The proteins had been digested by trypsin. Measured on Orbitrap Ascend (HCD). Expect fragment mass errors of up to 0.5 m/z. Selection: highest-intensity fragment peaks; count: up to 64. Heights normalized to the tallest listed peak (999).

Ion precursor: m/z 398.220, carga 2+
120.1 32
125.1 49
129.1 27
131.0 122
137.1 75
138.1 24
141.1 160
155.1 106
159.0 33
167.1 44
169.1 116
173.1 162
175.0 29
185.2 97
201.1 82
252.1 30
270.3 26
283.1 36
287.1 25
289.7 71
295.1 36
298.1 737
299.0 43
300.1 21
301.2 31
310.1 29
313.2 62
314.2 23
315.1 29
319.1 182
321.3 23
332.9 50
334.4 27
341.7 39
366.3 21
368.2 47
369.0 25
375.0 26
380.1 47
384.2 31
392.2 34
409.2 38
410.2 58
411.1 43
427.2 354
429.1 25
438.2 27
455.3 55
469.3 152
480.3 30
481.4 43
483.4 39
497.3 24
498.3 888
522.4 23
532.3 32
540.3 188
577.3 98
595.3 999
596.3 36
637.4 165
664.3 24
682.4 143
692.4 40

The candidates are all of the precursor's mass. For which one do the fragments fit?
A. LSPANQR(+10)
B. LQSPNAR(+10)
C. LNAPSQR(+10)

Selected: A, LSPANQR(+10). For the b and y ions, the match counts are 11 for A, 4 for B and 7 for C.

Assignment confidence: 0.99
Marked peaks: 173.1 [a2], 185.2 [y1], 201.1 [b2], 270.3 [a3], 295.1 [y2-H2O], 298.1 [b3], 313.2 [y2], 409.2 [y3-H2O], 410.2 [y3-NH3], 427.2 [y3], 498.3 [y4], 577.3 [y5-H2O], 595.3 [y5], 596.3 [y5 M+1], 664.3 [y6-H2O], 682.4 [y6]